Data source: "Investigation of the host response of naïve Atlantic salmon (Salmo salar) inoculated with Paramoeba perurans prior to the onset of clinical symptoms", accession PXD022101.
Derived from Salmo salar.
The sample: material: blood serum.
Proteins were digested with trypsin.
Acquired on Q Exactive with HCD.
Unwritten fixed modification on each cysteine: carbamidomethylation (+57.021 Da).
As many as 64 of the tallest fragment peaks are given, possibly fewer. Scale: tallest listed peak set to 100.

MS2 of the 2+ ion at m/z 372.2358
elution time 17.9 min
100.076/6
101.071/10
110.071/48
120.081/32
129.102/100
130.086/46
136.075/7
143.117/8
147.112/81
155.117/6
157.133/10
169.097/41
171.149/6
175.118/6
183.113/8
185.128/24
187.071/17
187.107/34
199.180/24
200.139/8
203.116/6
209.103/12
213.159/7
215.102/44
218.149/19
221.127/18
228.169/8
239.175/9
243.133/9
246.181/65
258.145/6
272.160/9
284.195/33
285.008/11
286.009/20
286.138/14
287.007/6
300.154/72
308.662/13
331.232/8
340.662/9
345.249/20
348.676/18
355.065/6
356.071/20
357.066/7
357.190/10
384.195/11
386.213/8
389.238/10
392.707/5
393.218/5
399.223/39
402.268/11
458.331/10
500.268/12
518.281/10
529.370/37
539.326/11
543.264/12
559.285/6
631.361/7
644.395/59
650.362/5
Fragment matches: 147.11 = y1, 246.18 = y2, 345.25 = y3, 458.33 = y4, 529.37 = y5, 644.40 = y6, 215.10 = b2, 286.14 = b3, 399.22 = b4, 129.10 = y1-H2O, 130.09 = y1-NH3, 228.17 = y2-H2O, 187.11 = a2, 258.15 = a3, 284.20 = internal ALV, 300.15 = internal DAL
Peptide: VDALVVK (0.99)
Modified residues: none
Calculated monoisotopic mass: 742.4589 Da
Error: -2.5 ppm
Intensity explained: 53%
Neutral mass: 742.457 Da
Order not shown by the fragments: none